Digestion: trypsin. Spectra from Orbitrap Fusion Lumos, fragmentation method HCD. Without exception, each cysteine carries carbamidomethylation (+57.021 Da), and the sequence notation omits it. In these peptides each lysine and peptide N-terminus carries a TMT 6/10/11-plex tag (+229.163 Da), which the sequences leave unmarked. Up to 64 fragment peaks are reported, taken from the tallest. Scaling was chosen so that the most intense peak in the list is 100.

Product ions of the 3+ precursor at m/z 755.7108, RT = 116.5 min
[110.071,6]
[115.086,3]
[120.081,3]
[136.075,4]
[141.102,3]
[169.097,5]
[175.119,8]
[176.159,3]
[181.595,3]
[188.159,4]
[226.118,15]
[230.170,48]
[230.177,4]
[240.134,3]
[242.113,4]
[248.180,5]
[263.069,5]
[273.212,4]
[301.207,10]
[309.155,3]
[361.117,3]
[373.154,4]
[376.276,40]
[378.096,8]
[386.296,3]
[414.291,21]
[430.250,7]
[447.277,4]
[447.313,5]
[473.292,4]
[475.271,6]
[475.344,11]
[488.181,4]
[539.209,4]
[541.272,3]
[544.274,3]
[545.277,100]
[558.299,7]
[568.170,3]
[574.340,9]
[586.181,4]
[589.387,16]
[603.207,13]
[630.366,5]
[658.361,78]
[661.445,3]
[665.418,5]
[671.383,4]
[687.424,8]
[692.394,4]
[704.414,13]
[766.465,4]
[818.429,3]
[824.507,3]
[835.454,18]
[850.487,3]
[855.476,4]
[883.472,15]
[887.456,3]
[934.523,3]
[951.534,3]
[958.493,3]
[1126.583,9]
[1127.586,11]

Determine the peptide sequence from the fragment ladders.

Since the precursor at m/z 755.7108 has charge 3+, its neutral mass is 2264.111 Da.

y series (read from the C-terminus; start 19.018, water plus a proton):
y1 376.276: +357.258 = K(+229.16)
y2 475.344: +99.068 = V
y3 589.387: +114.043 = N
y4 704.414: +115.027 = D
y5 835.454: +131.040 = M
y6 934.523: +99.069 = V
Remainder from the last y ion to MH+: 1330.59 = a stretch that the mass alone does not identify

b ladder, read from the N-terminal end, beginning with a proton (1.007):
b1 301.207: +300.200 = A with the terminal +229.16
b2 430.250: +129.043 = E
b3 545.277: +115.027 = D
b4 658.361: +113.084 = L/I
b6 883.472: +225.111 = possibly P + Q (order not shown)

Given the precursor mass, the b ion at 883.472 and the y ion at 934.523 break bonds that are 448.13 apart: a stretch that the mass alone does not identify

So far the sequence reads AEDL[225.111][448.13]VMDNVK, with masses in place of the unread parts. Read L as L or I.

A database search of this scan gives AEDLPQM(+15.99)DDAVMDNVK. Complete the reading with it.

225.111: PQ, 225.111 by calculation
448.13: M(+15.99)DDA, 448.126 by calculation
The peptide's calculated mass is 2264.107 Da.

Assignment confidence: 0.99
Fragment assignments: {"226.118": "internal PQ", "230.170": "intact tag", "263.069": "internal M(+15.99)D", "273.212": "a1+", "301.207": "b1+", "361.117": "internal MDN", "373.154": "internal PQM(+15.99)", "376.276": "y1+", "378.096": "internal M(+15.99)DD", "430.250": "b2+", "475.344": "y2+", "488.181": "internal PQM(+15.99)D", "545.277": "b3+", "589.387": "y3+", "603.207": "internal PQM(+15.99)DD", "630.366": "a4+", "658.361": "b4+", "704.414": "y4+", "818.429": "y5-NH3+", "835.454": "y5+", "855.476": "a6+", "883.472": "b6+", "934.523": "y6+"}